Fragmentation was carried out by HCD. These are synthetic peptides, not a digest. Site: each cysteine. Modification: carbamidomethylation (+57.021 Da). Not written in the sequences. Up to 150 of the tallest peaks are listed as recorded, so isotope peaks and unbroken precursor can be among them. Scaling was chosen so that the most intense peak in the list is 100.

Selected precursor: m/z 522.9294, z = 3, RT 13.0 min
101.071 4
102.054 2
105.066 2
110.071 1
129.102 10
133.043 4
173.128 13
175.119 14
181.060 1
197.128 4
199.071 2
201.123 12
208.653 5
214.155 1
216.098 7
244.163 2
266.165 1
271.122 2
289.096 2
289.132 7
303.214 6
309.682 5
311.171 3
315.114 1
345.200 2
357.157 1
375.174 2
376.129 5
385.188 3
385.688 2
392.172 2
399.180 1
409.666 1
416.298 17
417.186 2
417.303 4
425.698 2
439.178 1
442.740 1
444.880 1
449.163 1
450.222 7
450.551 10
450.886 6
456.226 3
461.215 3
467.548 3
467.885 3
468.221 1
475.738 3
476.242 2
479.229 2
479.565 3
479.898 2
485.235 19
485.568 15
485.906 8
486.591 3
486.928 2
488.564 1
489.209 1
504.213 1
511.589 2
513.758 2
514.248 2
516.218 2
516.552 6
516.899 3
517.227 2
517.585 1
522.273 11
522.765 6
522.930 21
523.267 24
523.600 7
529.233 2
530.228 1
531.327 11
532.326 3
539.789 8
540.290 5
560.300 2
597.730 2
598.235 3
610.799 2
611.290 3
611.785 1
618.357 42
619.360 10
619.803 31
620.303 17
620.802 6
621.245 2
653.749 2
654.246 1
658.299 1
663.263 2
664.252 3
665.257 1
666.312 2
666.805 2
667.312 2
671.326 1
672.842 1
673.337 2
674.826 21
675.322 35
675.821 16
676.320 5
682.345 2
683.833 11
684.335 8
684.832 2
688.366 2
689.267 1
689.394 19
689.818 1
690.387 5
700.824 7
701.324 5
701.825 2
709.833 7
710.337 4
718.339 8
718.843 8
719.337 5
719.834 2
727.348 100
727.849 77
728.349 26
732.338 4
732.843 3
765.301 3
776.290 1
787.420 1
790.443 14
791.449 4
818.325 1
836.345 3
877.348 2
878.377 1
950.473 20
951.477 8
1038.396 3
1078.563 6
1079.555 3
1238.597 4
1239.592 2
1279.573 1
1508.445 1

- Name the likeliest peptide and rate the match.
    ISQCKCTASDIKR - confident

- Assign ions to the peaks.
  imm. Q (101.07); imm. C(cam) (133.04); a_2+ (173.13); y_1+ (175.12); b_2+ (201.12); y_3++ (208.65); internal-SQ (216.10); y_4++ (266.17); internal-QC (289.10); internal-CK (289.13); y_2+ (303.21); y_5++ (309.68); b_3-H2O+ (311.17); y_6++ (345.20); internal-SQC (376.13); y_3+ (416.30); y_3+ iso1 (417.30); internal-CKC (449.16); y_11+++ (456.23); a_4+ (461.22); y_8++ (475.74); y_8++ iso1 (476.24); y_12+++ (485.24); y_12+++ iso1 (485.57); y_12+++ iso2 (485.91); b_4+ (489.21); p+++ (522.93); p+++ iso1 (523.27); p+++ iso2 (523.60); y_4+ (531.33); y_4+ iso1 (532.33); y_9++ (539.79); y_9++ iso1 (540.29); y_10-H2O++ (610.80); y_10-NH3++ (611.29); y_5+ (618.36); y_5+ iso1 (619.36); y_10++ (619.80); y_10++ iso1 (620.30); y_10++ iso2 (620.80); y_11-H2O++ (674.83); y_11-NH3++ (675.32); y_11-NH3++ iso1 (675.82); y_11-NH3++ iso2 (676.32); y_11++ (683.83); y_11++ iso1 (684.34); y_11++ iso2 (684.83); y_6+ (689.39); y_12-H2O++ (718.34); y_12-H2O++ iso1 (718.84); y_12++ (727.35); y_12++ iso1 (727.85); y_12++ iso2 (728.35); y_7+ (790.44); y_7+ iso1 (791.45); y_8+ (950.47); y_8+ iso1 (951.48); y_9+ (1078.56); y_10+ (1238.60); y_10+ iso1 (1239.59)